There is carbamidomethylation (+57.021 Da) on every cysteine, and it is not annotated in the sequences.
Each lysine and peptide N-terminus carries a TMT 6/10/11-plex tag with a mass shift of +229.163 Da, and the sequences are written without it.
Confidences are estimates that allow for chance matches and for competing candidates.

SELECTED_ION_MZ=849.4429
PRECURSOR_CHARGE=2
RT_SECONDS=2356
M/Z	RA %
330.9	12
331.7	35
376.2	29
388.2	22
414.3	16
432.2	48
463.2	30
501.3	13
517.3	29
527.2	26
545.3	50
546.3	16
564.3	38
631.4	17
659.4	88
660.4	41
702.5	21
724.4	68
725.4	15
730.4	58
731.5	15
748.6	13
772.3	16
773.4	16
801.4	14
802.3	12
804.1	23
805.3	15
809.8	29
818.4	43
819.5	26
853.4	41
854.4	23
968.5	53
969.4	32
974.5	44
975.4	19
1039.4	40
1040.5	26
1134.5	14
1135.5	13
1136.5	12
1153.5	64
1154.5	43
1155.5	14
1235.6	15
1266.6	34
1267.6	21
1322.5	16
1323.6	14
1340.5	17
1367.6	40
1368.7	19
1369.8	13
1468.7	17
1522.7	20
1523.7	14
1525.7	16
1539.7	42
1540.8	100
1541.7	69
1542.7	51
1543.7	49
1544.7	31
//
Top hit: TTLNADECTSK (secure, 99%)
PTMs: only the fixed ones | Calculated monoisotopic mass: 1696.8707 Da | Mass error: +0.3 ppm | Share of listed intensity explained: 58% | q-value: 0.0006 | Precursor neutral mass: 1696.871 Da | Order taken from the database: none
Ions assigned: y1 (376.2); y2 (463.2); y3 (564.3); y4 (724.4); y5 (853.4); y6 (968.5); y7 (1039.4); y8 (1153.5); y9 (1266.6); y10 (1367.6); b2 (432.2); b3 (545.3); b4 (659.4); b5 (730.4); b7 (974.5); b8 (1134.5); b9 (1235.6); b10 (1322.5); b2-H2O (414.3); b3-H2O (527.2); a3 (517.3); a4 (631.4); b4 M+1 (660.4); y4 M+1 (725.4); b5 M+1 (731.5); y5 M+1 (854.4); y6 M+1 (969.4); b7 M+1 (975.4); y7 M+1 (1040.5); y8 M+1 (1154.5); y9 M+1 (1267.6); b10 M+1 (1323.6); y10 M+1 (1368.7)

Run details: Sample organism: Pelagomonas calceolata. Recorded for this sample: strain: CCMP1756; material: cells; medium: Aquil synthetic seawater; mixed conditions: iron replete, deplete and resupply at high and low light, day and night, plus pooled reference; fraction: 4. Proteins were cut into peptides with trypsin. The mass spectrometer used was LTQ Orbitrap Velos, with CID as the fragmentation method. Fragment m/z values are accurate only to about 0.5.